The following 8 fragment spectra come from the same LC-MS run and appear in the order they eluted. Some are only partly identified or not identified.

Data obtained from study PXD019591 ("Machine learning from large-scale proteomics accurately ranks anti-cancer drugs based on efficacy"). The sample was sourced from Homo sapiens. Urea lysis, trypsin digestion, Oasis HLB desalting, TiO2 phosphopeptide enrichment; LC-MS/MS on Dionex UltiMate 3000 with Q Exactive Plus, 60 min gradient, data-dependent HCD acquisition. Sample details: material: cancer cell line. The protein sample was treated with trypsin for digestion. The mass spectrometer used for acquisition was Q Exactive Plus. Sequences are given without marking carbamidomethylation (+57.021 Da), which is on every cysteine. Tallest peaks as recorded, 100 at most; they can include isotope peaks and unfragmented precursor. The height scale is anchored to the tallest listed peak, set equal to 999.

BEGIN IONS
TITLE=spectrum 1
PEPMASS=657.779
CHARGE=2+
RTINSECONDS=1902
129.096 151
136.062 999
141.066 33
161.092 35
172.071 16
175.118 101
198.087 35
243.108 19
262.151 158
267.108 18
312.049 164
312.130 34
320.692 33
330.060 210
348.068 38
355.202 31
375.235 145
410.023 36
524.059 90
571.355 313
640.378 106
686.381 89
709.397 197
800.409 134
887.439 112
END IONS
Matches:
1. AGGGSSCS[Phospho]PVLSR [firm]
Elemental formula: C48H84N17O22PS
Theoretical neutral mass: 1313.5435 Da
Neutral mass: 1313.543 Da
Peak assignments: [(571.355, "y5"), (262.151, "y2"), (375.235, "y3"), (800.409, "y7-98"), (887.439, "y8-98"), (640.378, "y6-98"), (175.118, "y1"), (312.130, "b5-18"), (320.692, "y6-98^2"), (243.108, "b4"), (172.071, "internal GGG")]

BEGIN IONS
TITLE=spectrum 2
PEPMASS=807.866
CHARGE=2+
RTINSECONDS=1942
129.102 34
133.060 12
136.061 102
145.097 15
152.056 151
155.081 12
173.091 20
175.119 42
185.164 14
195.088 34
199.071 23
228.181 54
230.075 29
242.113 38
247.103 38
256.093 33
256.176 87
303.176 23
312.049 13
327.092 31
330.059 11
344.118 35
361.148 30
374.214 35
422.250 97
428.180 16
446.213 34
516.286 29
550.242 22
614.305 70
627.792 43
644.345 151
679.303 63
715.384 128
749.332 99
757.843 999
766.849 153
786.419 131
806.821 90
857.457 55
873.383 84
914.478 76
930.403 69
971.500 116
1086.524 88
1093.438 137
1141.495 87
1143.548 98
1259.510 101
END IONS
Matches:
1. HGPPGPASGDGPNLNNN [good]
Elemental formula: C66H99N23O25
Theoretical neutral mass: 1613.7182 Da
Neutral mass: 1613.717 Da
Peak assignments: [(1141.495, "b13"), (873.383, "b10"), (614.305, "b7"), (930.403, "b11"), (627.792, "b14^2"), (247.103, "y2"), (344.118, "y3-17"), (446.213, "b5"), (195.088, "b2"), (361.148, "y3"), (230.075, "y2-17"), (133.060, "y1")]

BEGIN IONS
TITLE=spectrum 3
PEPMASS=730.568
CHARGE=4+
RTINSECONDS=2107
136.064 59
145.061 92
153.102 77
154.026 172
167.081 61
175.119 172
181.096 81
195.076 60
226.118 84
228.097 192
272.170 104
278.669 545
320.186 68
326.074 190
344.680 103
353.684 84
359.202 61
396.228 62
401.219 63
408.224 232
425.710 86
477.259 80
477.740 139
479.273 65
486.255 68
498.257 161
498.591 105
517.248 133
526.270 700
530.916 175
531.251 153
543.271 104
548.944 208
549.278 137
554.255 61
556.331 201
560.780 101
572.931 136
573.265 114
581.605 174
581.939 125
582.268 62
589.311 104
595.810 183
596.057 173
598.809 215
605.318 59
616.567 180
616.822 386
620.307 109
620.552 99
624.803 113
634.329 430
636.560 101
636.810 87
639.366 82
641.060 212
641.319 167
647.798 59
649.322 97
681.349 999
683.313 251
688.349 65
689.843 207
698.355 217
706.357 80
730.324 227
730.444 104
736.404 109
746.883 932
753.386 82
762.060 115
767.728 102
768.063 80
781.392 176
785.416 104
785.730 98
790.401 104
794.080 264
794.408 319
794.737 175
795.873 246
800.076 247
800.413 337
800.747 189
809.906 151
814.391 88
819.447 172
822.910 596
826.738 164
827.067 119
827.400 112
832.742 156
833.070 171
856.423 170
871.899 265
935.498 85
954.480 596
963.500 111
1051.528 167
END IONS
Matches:
1. SGT[Phospho]PPRQGSITS[Phospho]PQANEQSVT[Phospho]PQRR [tentative]
2. SGT[Phospho]PPRQGSIT[Phospho]SPQANEQSVT[Phospho]PQRR [speculative]
3. S[Phospho]GTPPRQGSITS[Phospho]PQANEQSVT[Phospho]PQRR [speculative]
Neutral mass: 2918.243 Da
Peak assignments, taking the likeliest candidate: [(746.883, "y13-98^2"), (526.270, "internal PRQGS"), (278.669, "y4^2"), (634.329, "y11-98^2"), (683.313, "y11^2"), (795.873, "y13^2"), (698.355, "y12-98^2"), (598.809, "y10-98^2"), (556.331, "y4"), (228.097, "b3-98"), (326.074, "b3"), (530.916, "y13^3"), (175.119, "y1"), (531.251, "y13^3+i"), (517.248, "y8-18^2"), (963.500, "b10-98"), (145.061, "b2"), (425.710, "b9-98^2"), (353.684, "b7-98^2"), (639.366, "y5-98"), (706.357, "b7-98"), (320.186, "y5-98^2"), (479.273, "internal PPRQ"), (647.798, "y10^2")]

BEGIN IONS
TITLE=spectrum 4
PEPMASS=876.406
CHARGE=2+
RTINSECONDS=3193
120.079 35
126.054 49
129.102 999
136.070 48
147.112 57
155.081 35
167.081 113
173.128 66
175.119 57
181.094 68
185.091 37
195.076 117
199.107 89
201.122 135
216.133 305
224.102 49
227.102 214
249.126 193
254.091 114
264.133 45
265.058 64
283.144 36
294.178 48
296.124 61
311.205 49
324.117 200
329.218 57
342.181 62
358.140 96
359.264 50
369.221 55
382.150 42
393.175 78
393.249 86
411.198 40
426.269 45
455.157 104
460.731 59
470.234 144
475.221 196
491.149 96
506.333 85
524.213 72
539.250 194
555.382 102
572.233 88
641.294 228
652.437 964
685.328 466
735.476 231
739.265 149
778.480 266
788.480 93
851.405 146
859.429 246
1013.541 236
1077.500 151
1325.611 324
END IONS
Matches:
1. LSKPPFQTNPS[Phospho]PEMV [good]
Elemental formula: C75H119N18O26PS
Theoretical neutral mass: 1750.8001 Da
Neutral mass: 1750.797 Da
Peak assignments: [(685.328, "internal PPFQTN"), (1325.611, "y12-98"), (1013.541, "b9"), (641.294, "y6-98"), (475.221, "y4"), (249.126, "y2"), (739.265, "y6"), (470.234, "internal PPFQ"), (201.122, "b2"), (358.140, "internal PEM"), (491.149, "internal PS[Phospho]PE"), (173.128, "a2"), (342.181, "internal PPF"), (329.218, "b3"), (311.205, "b3-18"), (426.269, "b4"), (120.079, "imm. F")]

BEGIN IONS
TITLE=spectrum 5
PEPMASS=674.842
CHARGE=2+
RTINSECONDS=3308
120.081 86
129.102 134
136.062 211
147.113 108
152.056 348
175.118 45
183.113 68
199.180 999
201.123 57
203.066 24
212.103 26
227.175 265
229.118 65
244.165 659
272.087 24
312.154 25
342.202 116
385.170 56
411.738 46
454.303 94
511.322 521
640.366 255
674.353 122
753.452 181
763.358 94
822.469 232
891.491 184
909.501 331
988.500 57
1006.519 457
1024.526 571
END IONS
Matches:
1. LLDSS[Phospho]LEGPLPK [good]
2. LLDS[Phospho]SLEGPLPK [speculative]
Elemental formula: C57H98N13O22P
Theoretical neutral mass: 1347.6687 Da
Neutral mass: 1347.669 Da
Peak assignments, taking the likeliest candidate: [(199.180, "a2"), (244.165, "y2"), (1024.526, "y10-98"), (511.322, "y5"), (909.501, "y9-98"), (227.175, "b2"), (640.366, "y6"), (822.469, "y8-98"), (753.452, "y7"), (129.102, "y1-18"), (342.202, "b3"), (147.113, "y1"), (454.303, "y4"), (229.118, "internal LD"), (201.123, "internal LD-28"), (411.738, "y8-98^2"), (203.066, "internal DS")]

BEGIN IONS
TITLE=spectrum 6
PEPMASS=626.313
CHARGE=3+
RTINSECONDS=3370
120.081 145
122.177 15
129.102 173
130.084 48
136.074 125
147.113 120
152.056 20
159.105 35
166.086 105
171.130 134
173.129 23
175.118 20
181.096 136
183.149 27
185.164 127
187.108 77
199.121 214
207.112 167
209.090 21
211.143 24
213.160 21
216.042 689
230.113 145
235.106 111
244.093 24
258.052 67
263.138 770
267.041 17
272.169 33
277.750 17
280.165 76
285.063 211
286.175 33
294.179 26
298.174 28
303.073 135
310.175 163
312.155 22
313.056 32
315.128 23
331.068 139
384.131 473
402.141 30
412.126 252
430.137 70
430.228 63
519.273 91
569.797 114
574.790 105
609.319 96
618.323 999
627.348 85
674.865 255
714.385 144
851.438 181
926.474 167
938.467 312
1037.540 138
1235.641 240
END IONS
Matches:
1. Y[Phospho]SVVLPTVSHSGFLYK [good]
2. YS[Phospho]VVLPTVSHSGFLYK [speculative]
Elemental formula: C86H130N19O26P
Theoretical neutral mass: 1875.9172 Da
Neutral mass: 1875.917 Da
Peak assignments, taking the likeliest candidate: [(618.323, "y11^2"), (216.042, "a1"), (938.467, "y8"), (674.865, "y12^2"), (412.126, "b3-18"), (1235.641, "y11"), (851.438, "y7"), (129.102, "y1-18"), (310.175, "y2"), (120.081, "imm. F"), (714.385, "y6"), (331.068, "b2"), (1037.540, "y9"), (303.073, "a2"), (185.164, "internal VL-28"), (136.074, "imm. Y"), (147.113, "y1"), (569.797, "y10^2"), (609.319, "y11-18^2"), (519.273, "y9^2"), (187.108, "internal SV"), (280.165, "internal PTV-18"), (430.137, "b3"), (130.084, "y1-17"), (286.175, "internal SVV"), (313.056, "b2-18"), (402.141, "a3"), (298.174, "internal PTV"), (183.149, "internal LP-28"), (211.143, "internal LP"), (213.160, "internal VL")]

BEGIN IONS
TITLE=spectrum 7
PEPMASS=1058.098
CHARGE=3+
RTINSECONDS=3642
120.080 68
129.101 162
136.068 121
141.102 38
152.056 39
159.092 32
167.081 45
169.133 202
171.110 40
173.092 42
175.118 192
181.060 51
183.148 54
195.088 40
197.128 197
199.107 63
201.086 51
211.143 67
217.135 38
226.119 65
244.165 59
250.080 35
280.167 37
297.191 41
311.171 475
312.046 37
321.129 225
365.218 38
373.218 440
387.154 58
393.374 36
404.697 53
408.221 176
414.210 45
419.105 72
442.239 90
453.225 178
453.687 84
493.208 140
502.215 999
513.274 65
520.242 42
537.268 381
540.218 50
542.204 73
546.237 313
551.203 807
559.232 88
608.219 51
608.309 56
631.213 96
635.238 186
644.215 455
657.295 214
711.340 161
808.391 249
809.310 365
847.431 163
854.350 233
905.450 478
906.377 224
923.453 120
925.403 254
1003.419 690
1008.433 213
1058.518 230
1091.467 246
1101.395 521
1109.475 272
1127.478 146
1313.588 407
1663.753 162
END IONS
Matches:
1. HGGS[Phospho]PQPLATTPLS[Phospho]QEPVNPPS[Phospho]EAS[Phospho]PTR [fair]
2. HGGS[Phospho]PQPLATT[Phospho]PLSQEPVNPPS[Phospho]EAS[Phospho]PTR [speculative]
3. HGGS[Phospho]PQPLAT[Phospho]TPLSQEPVNPPS[Phospho]EAS[Phospho]PTR [speculative]
Neutral mass: 3171.272 Da
Peak assignments, taking the likeliest candidate: [(502.215, "y9-98^2"), (551.203, "y9^2"), (1003.419, "y9-98"), (1101.395, "y9"), (311.171, "internal PVN"), (644.215, "b6"), (373.218, "y3"), (1313.588, "y12-98"), (809.310, "y7-98"), (546.237, "b6-98"), (1109.475, "b11-18"), (854.350, "b8"), (321.129, "b4-98"), (906.377, "y8-98"), (657.295, "y12-98^2"), (1008.433, "b10-18"), (169.133, "internal PV-28"), (197.128, "internal PV"), (175.118, "y1"), (635.238, "internal PLS[Phospho]QE"), (408.221, "internal PVNP"), (1663.753, "b16-98"), (1127.478, "b11"), (442.239, "y4-98"), (559.232, "y10-98^2"), (453.687, "y8-98^2"), (542.204, "y9-18^2"), (419.105, "b4"), (211.143, "internal PL"), (226.119, "internal PQ"), (513.274, "y5-98"), (199.107, "internal TP"), (183.148, "internal PL-28"), (201.086, "internal EA"), (608.219, "y10^2"), (540.218, "y4"), (414.210, "b9-98^2"), (173.092, "internal AT"), (171.110, "internal TP-28"), (195.088, "b2")]

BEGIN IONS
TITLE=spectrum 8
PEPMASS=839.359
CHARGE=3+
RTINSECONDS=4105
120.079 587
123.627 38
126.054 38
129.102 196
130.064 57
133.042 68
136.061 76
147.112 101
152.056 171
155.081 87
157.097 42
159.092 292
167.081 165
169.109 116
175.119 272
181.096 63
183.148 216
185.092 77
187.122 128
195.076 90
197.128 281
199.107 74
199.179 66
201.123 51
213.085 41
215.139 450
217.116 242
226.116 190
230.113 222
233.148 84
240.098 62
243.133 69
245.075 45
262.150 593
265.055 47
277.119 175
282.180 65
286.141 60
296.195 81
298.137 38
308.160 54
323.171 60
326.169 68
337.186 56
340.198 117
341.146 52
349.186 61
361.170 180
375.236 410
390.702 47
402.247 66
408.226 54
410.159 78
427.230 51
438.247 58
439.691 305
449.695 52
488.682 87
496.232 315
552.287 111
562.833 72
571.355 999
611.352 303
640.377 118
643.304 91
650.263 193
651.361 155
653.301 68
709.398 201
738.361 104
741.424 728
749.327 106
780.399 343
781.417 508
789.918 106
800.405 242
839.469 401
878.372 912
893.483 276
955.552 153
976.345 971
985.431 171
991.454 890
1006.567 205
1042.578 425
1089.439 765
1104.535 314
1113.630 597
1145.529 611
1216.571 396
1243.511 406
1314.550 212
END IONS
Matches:
1. SRS[Phospho]GS[Phospho]IVELIAGGGSSCS[Phospho]PVLSR [tentative]
2. S[Phospho]RSGS[Phospho]IVELIAGGGSSCS[Phospho]PVLSR [speculative]
3. S[Phospho]RS[Phospho]GSIVELIAGGGSSCS[Phospho]PVLSR [speculative]
Neutral mass: 2515.055 Da
Peak assignments, taking the likeliest candidate: [(571.355, "y5"), (976.345, "b8"), (878.372, "b8-98"), (991.454, "b9-98"), (1089.439, "b9"), (1145.529, "y12-98"), (262.150, "y2"), (215.139, "internal EL-28"), (375.236, "y3"), (1243.511, "y12"), (1216.571, "y13-98"), (496.232, "b9-98^2"), (1104.535, "b10-98"), (439.691, "b8-98^2"), (197.128, "internal PV"), (175.119, "y1"), (800.405, "y7-98"), (1314.550, "y13"), (650.263, "b6-98"), (361.170, "y6-17^2"), (985.431, "y8"), (640.377, "y6-98"), (749.327, "b7-98"), (738.361, "y6"), (488.682, "b8^2"), (243.133, "internal EL"), (133.042, "imm. C(cam)"), (449.695, "y7^2"), (201.123, "internal LS")]